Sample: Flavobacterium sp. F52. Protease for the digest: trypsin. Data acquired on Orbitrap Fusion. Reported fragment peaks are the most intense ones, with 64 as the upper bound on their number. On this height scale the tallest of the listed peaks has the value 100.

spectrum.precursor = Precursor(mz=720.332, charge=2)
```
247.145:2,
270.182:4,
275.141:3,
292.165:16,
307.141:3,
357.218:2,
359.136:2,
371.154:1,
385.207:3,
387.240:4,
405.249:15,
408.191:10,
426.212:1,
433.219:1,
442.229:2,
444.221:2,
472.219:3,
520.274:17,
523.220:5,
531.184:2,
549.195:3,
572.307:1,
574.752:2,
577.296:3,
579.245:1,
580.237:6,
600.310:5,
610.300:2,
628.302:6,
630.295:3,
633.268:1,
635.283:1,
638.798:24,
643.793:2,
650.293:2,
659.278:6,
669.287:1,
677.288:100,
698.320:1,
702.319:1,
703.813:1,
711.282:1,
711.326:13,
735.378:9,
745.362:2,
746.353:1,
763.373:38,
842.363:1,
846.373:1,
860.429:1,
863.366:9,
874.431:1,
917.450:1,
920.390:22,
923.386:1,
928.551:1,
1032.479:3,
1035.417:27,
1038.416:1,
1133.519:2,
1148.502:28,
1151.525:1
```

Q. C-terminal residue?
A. Lysine, i.e. K.

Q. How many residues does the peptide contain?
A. Peptide length = 12 residues.

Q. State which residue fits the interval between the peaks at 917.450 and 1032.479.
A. The separation is 115.029, consistent with aspartate (D) at residue mass 115.027.

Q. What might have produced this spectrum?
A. YKLDGWPGDTC[Carbamidomethyl]K
ID confidence: 0.99

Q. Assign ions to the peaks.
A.
mz,ion
307.141,y2
408.191,y3
523.220,y4
580.237,y5
677.288,y6
863.366,y7
920.390,y8
1035.417,y9
1148.502,y10
574.752,y10(2+)
638.798,y11(2+)
292.165,b2
405.249,b3
520.274,b4
577.296,b5
763.373,b6
860.429,b7
917.450,b8
1032.479,b9
1133.519,b10
659.278,y6-H2O
630.295,y11-NH3(2+)
275.141,b2-NH3
387.240,b3-H2O
745.362,b6-H2O
746.353,b6-NH3
735.378,a6
711.326,prec-H2O(2+)
359.136,DGW internal
371.154,PGDT internal
472.219,LDGW internal
531.184,PGDTC[Carbamidomethyl] internal

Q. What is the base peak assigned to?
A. Assignment for m/z 677.288: y6, i.e. the last 6 residues (PGDTCK), charge 1+.

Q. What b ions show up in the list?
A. b2, b3, b4, b5, b6, b7, b8, b9 and b10.